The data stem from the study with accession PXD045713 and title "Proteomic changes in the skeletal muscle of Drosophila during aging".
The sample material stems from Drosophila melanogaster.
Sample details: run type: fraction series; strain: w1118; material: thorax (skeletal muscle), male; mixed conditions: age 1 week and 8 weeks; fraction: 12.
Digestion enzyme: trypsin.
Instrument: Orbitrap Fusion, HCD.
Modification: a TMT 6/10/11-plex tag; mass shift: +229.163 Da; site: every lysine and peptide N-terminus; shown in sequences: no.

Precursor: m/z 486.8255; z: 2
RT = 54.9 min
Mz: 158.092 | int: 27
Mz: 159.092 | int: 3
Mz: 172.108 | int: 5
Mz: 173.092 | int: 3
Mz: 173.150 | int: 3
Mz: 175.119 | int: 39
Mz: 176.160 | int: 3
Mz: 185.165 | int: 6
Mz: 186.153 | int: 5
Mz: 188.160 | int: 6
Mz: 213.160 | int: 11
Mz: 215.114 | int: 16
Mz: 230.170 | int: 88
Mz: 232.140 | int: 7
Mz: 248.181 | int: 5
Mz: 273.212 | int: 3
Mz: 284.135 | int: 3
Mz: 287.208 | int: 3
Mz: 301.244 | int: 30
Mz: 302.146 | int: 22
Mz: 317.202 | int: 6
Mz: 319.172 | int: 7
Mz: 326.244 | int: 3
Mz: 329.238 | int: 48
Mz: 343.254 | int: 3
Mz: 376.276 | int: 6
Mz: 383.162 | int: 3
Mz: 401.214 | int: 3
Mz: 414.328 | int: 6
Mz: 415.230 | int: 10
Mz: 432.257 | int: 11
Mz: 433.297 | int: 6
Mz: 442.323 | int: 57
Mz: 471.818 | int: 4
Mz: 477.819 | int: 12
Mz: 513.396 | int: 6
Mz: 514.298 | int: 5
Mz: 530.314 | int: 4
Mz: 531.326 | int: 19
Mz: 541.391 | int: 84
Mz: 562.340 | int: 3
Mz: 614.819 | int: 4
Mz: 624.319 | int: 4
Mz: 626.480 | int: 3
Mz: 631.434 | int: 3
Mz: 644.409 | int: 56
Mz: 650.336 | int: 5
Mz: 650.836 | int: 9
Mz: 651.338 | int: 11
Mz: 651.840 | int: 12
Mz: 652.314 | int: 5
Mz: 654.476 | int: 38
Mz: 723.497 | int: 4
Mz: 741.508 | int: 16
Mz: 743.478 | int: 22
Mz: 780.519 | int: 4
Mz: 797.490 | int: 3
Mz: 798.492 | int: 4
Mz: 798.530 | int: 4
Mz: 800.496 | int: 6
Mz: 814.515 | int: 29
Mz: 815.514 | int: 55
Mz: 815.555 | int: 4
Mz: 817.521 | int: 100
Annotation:
mz,ion
175.119,y1
232.140,y2
319.172,y3
432.257,y4
531.326,y5
644.409,y6
329.238,b1
442.323,b2
541.391,b3
654.476,b4
741.508,b5
798.530,b6
158.092,y1-NH3
215.114,y2-NH3
302.146,y3-NH3
415.230,y4-NH3
514.298,y5-NH3
723.497,b5-H2O
780.519,b6-H2O
301.244,a1
414.328,a2
513.396,a3
626.480,a4
477.819,p-H2O^2
185.165,internal LV-CO
213.160,internal LV
326.244,internal LVL
230.170,cleaved tag
What it could be:
1. VLVLSGR	0.50
2. VLVLGSR	0.25
These differ by one swap of neighbours.
Measured neutral mass: 971.636 Da